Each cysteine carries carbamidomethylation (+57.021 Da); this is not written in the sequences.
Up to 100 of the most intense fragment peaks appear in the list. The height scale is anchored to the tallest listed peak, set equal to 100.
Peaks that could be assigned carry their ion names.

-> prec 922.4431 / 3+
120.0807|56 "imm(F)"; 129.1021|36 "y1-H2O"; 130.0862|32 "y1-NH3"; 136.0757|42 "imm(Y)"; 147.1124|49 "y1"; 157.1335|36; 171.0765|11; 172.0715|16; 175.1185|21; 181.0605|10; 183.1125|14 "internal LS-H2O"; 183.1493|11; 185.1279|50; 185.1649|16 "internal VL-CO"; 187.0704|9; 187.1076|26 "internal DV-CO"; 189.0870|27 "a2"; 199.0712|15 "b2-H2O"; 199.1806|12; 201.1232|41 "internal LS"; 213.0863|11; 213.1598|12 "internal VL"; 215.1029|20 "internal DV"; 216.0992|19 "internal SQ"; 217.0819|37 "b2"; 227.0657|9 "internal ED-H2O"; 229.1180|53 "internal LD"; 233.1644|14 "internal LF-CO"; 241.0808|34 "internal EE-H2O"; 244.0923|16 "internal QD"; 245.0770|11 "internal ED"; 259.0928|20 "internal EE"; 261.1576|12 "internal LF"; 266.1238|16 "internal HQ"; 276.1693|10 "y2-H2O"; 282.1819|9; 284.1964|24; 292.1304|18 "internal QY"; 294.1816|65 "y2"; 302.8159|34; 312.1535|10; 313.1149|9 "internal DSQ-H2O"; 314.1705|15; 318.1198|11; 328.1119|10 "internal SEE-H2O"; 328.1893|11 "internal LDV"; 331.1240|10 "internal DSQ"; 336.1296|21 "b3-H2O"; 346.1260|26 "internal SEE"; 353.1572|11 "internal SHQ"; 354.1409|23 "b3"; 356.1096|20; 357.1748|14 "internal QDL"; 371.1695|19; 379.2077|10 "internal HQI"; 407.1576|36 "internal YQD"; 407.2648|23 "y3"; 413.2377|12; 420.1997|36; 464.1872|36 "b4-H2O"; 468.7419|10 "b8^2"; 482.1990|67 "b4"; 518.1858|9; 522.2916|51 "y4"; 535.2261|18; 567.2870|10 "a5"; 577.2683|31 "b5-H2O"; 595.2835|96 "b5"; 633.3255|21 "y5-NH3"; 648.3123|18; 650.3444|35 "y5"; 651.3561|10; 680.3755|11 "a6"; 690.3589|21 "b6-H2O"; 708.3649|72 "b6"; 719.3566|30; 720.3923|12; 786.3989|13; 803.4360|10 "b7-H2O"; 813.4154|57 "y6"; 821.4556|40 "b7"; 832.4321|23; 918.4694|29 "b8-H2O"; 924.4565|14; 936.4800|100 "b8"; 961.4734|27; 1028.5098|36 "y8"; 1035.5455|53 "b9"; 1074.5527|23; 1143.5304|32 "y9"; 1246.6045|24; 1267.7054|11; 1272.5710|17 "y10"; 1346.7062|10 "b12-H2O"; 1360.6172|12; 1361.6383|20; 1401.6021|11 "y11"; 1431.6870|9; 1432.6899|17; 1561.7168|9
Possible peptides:
1. ESHQILLDVLSEEEDSQYQDLFK, probability 99%
Modifications: none; Mass error: -0.2 ppm; Explained intensity: 73%; Protein: Chromosome partition protein (mukB, B4ET39); Protein positions: 1281-1303; Residues whose order the peaks leave open: E1-S2, L10-E12, S16-Q17
Probable second peptide in the scan: ALVEANGDIELAIDNMR [z=2] - 175.1185 -> y1, 185.1279 -> b2, 284.1964 -> b3, 413.2377 -> b4, 420.1997 -> y3, 535.2261 -> y4, 648.3123 -> y5, 832.4321 -> y7, 961.4734 -> y8, 1074.5527 -> y9, 1246.6045 -> y11, 1431.6870 -> y13

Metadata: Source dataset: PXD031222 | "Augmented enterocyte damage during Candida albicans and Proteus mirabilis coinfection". Species in the dataset: Candida albicans and Proteus mirabilis HI4320. Recorded for this sample: strain: HI4320; medium: KBM cell culture medium; treatment: none (unconditioned medium); time: 5 h. Enzymatic digestion was performed using trypsin. Measurements were performed with Q Exactive HF as the instrument.